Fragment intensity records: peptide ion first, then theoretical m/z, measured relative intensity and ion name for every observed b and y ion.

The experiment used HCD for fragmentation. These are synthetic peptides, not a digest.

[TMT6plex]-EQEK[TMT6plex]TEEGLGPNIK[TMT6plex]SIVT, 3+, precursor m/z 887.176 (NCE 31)
- 219.134 | 98 y2;
- 359.213 | 176 b1;
- 487.290 | 196 b4 2+;
- 537.813 | 176 b5 2+;
- 602.335 | 608 b6 2+;
- 616.314 | 118 b3;
- 666.856 | 745 b7 2+;
- 695.367 | 588 b8 2+;
- 751.909 | 1000 b9 2+;
- 776.508 | 216 y5;
- 780.419 | 961 b10 2+;
- 885.967 | 373 b12 2+;
- 942.509 | 157 b13 2+;
- 1022.606 | 157 y15 2+;
- 1100.688 | 353 y8;
- 1157.709 | 412 y9

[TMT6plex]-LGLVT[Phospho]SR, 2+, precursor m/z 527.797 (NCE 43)
- 175.119 | 1000 y1;
- 262.151 | 460 y2;
- 328.162 | 110 y5 2+;
- 343.254 | 370 b1;
- 400.276 | 670 b2;
- 513.360 | 940 b3;
- 612.428 | 160 b4

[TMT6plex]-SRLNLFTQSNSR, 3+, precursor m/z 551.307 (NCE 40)
- 175.119 | 1000 y1;
- 237.155 | 150 b2 2+;
- 262.151 | 100 y2;
- 317.202 | 100 b1;
- 350.719 | 217 b4 2+;
- 376.194 | 67 y3;
- 407.261 | 133 b5 2+;
- 463.226 | 283 y4;
- 480.795 | 217 b6 2+;
- 531.319 | 200 b7 2+;
- 591.284 | 267 y5;
- 595.348 | 300 b8 2+;
- 638.864 | 150 b9 2+;
- 692.332 | 550 y6;
- 695.886 | 100 b10 2+;
- 700.430 | 83 b4;
- 739.402 | 150 b11 2+;
- 813.514 | 50 b5;
- 839.401 | 400 y7;
- 952.485 | 100 y8;
- 960.583 | 50 b6;
- 1066.528 | 83 y9;
- 1179.612 | 83 y10

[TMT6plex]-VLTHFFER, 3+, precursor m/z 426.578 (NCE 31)
- 175.119 | 260 y1;
- 226.119 | 10 y3 2+;
- 299.653 | 10 y4 2+;
- 304.162 | 80 y2;
- 329.239 | 260 b1;
- 340.718 | 210 b4 2+;
- 368.182 | 200 y5 2+;
- 414.252 | 50 b5 2+;
- 418.706 | 30 y6 2+;
- 442.323 | 420 b2;
- 451.230 | 530 y3;
- 475.248 | 20 y7 2+;
- 487.787 | 10 b6 2+;
- 543.370 | 770 b3;
- 552.308 | 20 b7 2+;
- 598.298 | 1000 y4;
- 680.429 | 90 b4;
- 735.357 | 120 y5;
- 836.405 | 40 y6;
- 949.489 | 20 y7

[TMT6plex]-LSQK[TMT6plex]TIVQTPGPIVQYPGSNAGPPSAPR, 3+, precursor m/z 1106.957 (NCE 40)
- 175.119 | 100 y1;
- 272.172 | 100 y2;
- 343.209 | 40 y3;
- 343.254 | 130 b1;
- 430.286 | 40 b2;
- 458.305 | 100 b4 2+;
- 508.829 | 350 b5 2+;
- 527.294 | 50 y5;
- 554.281 | 20 y12 2+;
- 558.345 | 40 b3;
- 565.371 | 450 b6 2+;
- 614.905 | 360 b7 2+;
- 624.346 | 160 y6;
- 678.934 | 500 b8 2+;
- 681.368 | 150 y7;
- 729.458 | 300 b9 2+;
- 752.405 | 80 y8;
- 777.985 | 20 b10 2+;
- 806.495 | 210 b11 2+;
- 866.448 | 70 y9;
- 911.564 | 60 b13 2+;
- 915.603 | 110 b4;
- 961.098 | 20 b14 2+;
- 1010.501 | 140 y11;
- 1016.650 | 200 b5;
- 1107.554 | 1000 y12;
- 1129.734 | 230 b6;
- 1228.803 | 230 b7;
- 1270.617 | 290 y13;
- 1356.861 | 160 b8;
- 1398.676 | 160 y14;
- 1457.909 | 90 b9;
- 1497.745 | 120 y15;
- 1764.903 | 40 y18;
- 1861.956 | 70 y19

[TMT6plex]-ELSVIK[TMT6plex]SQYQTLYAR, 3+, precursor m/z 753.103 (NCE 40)
- 175.119 | 910 y1;
- 246.156 | 150 y2;
- 359.213 | 1000 b1;
- 409.219 | 160 y3;
- 472.297 | 470 b2;
- 522.303 | 140 y4;
- 559.329 | 830 b3;
- 564.873 | 460 b6 2+;
- 608.389 | 230 b7 2+;
- 623.351 | 190 y5;
- 658.397 | 780 b4;
- 672.419 | 670 b8 2+;
- 743.914 | 130 y10 2+;
- 751.410 | 180 y6;
- 753.950 | 400 b9 2+;
- 771.481 | 370 b5;
- 800.456 | 140 y11 2+;
- 817.980 | 430 b10 2+;
- 849.991 | 120 y12 2+;
- 868.503 | 280 b11 2+;
- 893.507 | 180 y13 2+;
- 914.473 | 290 y7;
- 925.045 | 60 b12 2+;
- 950.049 | 230 y14 2+;
- 1042.096 | 180 b14 2+;
- 1129.564 | 590 y9;
- 1486.822 | 100 y10;
- 1599.906 | 70 y11

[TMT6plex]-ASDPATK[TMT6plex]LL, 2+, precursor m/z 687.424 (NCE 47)
- 301.207 | 290 b1;
- 388.239 | 200 b2;
- 503.266 | 1000 b3;
- 565.335 | 30 b7 2+;
- 600.319 | 40 b4;
- 602.444 | 70 y3;
- 671.356 | 80 b5;
- 703.492 | 60 y4;
- 772.404 | 30 b6;
- 774.529 | 30 y5;
- 871.581 | 130 y6

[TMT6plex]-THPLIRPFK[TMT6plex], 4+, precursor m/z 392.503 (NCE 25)
- 234.642 | 110 b2 2+;
- 310.702 | 20 y3 2+;
- 331.218 | 120 b1;
- 339.710 | 10 b4 2+;
- 367.244 | 1000 y7 3+;
- 376.276 | 50 y1;
- 388.753 | 30 y4 2+;
- 396.252 | 20 b5 2+;
- 445.295 | 470 y5 2+;
- 468.277 | 460 b2;
- 501.837 | 500 y6 2+;
- 523.344 | 10 y2;
- 550.363 | 500 y7 2+;
- 620.397 | 50 y3

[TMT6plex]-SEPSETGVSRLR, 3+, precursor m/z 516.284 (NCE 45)
- 175.119 | 390 y1;
- 266.172 | 20 y4 2+;
- 288.203 | 110 y2;
- 315.706 | 20 y5 2+;
- 317.202 | 240 b1;
- 344.217 | 50 y6 2+;
- 394.741 | 170 y7 2+;
- 444.304 | 20 y3;
- 446.245 | 1000 b2;
- 459.262 | 20 y8 2+;
- 502.778 | 20 y9 2+;
- 531.336 | 100 y4;
- 543.298 | 110 b3;
- 551.304 | 180 y10 2+;
- 615.826 | 20 y11 2+;
- 630.330 | 260 b4;
- 686.867 | 10 b11 2+;
- 687.426 | 70 y6;
- 759.372 | 150 b5;
- 788.474 | 60 y7;
- 860.420 | 30 b6;
- 917.441 | 60 b7;
- 1004.548 | 30 y9;
- 1016.510 | 10 b8;
- 1101.601 | 30 y10

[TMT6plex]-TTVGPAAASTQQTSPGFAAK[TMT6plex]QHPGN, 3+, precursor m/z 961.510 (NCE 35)
- 287.135 | 651 y3;
- 331.218 | 174 b1;
- 424.194 | 174 y4;
- 432.266 | 384 b2;
- 490.777 | 81 y7 2+;
- 531.334 | 500 b3;
- 588.355 | 488 b4;
- 676.867 | 593 y11 2+;
- 720.383 | 128 y12 2+;
- 756.445 | 733 b6;
- 827.482 | 977 b7;
- 898.520 | 1000 b8;
- 909.510 | 174 y6;
- 980.547 | 128 y7;
- 985.552 | 523 b9;
- 1051.585 | 302 y8;
- 1086.599 | 453 b10;
- 1166.139 | 186 b20 2+;
- 1214.658 | 465 b11;
- 1230.168 | 233 b21 2+;
- 1255.674 | 221 y10;
- 1298.698 | 163 b22 2+;
- 1352.727 | 861 y11;
- 1439.759 | 291 y12;
- 1443.764 | 105 b13;
- 1530.796 | 186 b14;
- 1540.807 | 116 y13

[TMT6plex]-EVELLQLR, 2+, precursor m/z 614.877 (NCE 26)
- 175.119 | 1000 y1;
- 288.203 | 140 y2;
- 359.213 | 640 b1;
- 416.262 | 120 y3;
- 458.281 | 250 b2;
- 529.346 | 90 y4;
- 587.324 | 870 b3;
- 642.430 | 690 y5;
- 700.408 | 680 b4;
- 771.472 | 240 y6;
- 813.492 | 760 b5;
- 870.541 | 710 y7;
- 941.551 | 880 b6;
- 1054.635 | 510 b7